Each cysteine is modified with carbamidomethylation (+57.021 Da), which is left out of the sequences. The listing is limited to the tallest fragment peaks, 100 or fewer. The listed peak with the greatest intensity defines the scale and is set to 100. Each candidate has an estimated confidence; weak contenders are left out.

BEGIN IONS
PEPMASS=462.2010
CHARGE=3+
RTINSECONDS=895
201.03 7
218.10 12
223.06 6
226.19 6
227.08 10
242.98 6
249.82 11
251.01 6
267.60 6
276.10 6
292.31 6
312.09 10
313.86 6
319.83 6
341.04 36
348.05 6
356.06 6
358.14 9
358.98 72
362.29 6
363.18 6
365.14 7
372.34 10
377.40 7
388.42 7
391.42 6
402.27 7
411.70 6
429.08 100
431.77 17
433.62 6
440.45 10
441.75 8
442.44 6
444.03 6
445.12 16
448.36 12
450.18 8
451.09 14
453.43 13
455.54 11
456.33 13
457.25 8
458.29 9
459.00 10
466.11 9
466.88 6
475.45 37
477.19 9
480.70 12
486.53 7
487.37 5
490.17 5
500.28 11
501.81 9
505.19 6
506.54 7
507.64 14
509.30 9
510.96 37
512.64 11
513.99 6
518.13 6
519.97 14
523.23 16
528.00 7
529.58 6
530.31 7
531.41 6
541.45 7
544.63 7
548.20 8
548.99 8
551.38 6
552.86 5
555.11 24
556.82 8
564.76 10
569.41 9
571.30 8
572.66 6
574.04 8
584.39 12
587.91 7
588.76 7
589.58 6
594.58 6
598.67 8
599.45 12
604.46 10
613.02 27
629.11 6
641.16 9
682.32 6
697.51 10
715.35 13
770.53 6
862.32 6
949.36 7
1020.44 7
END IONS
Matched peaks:
- y2 +HR, 312.09
- y3 +K, 440.45
- y5 +CD, 715.35
- y5++, 358.14
- y6 +F, 862.32
- y6++, 431.77
- y7 +S, 949.36
- y7++, 475.45
- y8 +A, 1020.44
- y8++, 510.96
- y8+++, 341.04
- y9++ +F, 584.39
- y10++ +G, 613.02
- b2 +CG, 218.10
- b3 +F, 365.14
- b5 +AS, 523.23
- p-H2O+++, 456.33
Assignment: CGFASFCDKHR
Estimated probability: 99%
Other contenders: none close
Modifications: only the fixed ones
Share of listed intensity explained: 25%
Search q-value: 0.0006
Species: Caenorhabditis elegans

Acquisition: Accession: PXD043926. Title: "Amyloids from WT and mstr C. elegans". Derived from Caenorhabditis elegans. Sample details: strain: N2; genotype: wild type; material: whole worms; time: young adult; extract: amyloid enrichment (water-recovered, NaCl-precipitated insoluble fraction). The peptides result from digestion with trypsin. Peptides were fragmented with HCD and the spectra were recorded on Orbitrap Fusion Lumos. Fragments were measured at unit resolution, so match them within 0.5 m/z.